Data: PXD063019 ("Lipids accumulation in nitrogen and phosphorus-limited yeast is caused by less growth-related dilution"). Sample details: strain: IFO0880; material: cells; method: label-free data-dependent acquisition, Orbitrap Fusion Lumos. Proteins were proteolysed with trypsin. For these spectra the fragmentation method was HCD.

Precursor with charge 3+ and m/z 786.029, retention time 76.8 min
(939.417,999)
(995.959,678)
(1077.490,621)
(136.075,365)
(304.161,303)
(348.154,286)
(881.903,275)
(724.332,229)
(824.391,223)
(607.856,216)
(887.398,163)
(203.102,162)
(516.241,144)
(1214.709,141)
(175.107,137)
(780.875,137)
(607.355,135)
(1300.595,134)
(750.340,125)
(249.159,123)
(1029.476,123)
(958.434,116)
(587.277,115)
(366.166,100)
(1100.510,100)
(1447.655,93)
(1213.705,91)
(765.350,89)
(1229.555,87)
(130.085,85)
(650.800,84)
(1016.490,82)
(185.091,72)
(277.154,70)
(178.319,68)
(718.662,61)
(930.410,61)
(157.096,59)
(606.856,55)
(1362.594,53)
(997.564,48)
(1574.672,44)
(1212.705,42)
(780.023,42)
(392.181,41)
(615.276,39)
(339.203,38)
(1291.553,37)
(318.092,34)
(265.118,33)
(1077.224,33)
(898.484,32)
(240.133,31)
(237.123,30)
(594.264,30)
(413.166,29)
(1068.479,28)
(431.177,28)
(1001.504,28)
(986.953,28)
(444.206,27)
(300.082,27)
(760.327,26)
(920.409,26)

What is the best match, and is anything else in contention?
TTYLDDSLFAEAAAHYAPDER (prob. 99%)

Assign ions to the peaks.
136.075: Imm-Y, 175.107: a2, 185.091: b2-18, 203.102: b2, 237.123: int(TY-28), 249.159: int(YL-28), 265.118: int(TY), 277.154: int(YL), 300.082: int(DDS-18), 304.161: y2, 318.092: int(DDS), 348.154: b3-18, 366.166: b3, 392.181: int(YLD), 413.166: int(APDE), 431.177: int(LDDS), 444.206: y7(2+), 516.241: y4, 587.277: y5, 615.276: y11(2+), 650.800: y12(2+), 718.662: y19(3+), 724.332: y13(2+), 750.340: y6, 780.023: precursor-18(3+), 780.875: y14(2+), 824.391: y15(2+), 881.903: y16(2+), 887.398: y7, 930.410: y17-18(2+), 939.417: y17(2+), 958.434: y8, 986.953: y18-18(2+), 995.959: y18(2+), 1029.476: y9, 1068.479: y19-18(2+), 1077.490: y19(2+), 1100.510: y10, 1229.555: y11, 1300.595: y12, 1447.655: y13